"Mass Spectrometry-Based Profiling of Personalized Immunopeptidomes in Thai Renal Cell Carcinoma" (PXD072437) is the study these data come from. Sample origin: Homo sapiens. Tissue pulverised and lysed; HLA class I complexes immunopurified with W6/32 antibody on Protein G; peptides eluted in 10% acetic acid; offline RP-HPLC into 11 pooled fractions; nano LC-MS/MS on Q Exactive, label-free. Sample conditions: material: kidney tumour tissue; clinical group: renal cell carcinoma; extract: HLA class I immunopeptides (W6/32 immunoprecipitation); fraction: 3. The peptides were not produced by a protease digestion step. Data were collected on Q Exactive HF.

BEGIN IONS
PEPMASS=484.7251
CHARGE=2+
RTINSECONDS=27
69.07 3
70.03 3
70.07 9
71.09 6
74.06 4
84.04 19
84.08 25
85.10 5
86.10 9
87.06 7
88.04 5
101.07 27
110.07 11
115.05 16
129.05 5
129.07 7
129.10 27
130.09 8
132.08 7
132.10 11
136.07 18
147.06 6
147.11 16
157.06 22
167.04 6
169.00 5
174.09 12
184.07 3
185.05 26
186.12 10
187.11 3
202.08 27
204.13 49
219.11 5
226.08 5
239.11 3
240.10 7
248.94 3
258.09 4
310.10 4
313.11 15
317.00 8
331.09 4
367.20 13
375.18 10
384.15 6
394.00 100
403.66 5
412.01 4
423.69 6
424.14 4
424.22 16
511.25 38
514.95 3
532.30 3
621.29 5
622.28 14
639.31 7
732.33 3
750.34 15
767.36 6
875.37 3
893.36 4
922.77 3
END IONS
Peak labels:
147.11,y1
204.13,y2
367.20,y3
424.22,y4
511.25,y5
639.31,y6
767.36,y7
202.08,b2
129.10,y1-H2O
130.09,y1-NH3
186.12,y2-H2O
187.11,y2-NH3
621.29,y6-H2O
622.28,y6-NH3
750.34,y7-NH3
375.18,y7-H2O^2+
184.07,b2-H2O
185.05,b2-NH3
313.11,b3-NH3
174.09,a2
84.04,imm Q-NH3
84.08,imm K-NH3
87.06,imm N
101.07,imm Q
136.07,imm Y
Candidate sequences:
1. SNQQSGYGK (99%)
Modified residues: none; Molecular formula: C39H61N13O16; Theoretical neutral mass: 967.4359 Da; Precursor mass error: -0.3 ppm; Cleavages seen: 7 of 8; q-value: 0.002; Measured neutral mass: 967.436 Da; Residues the ladder does not order: S1-N2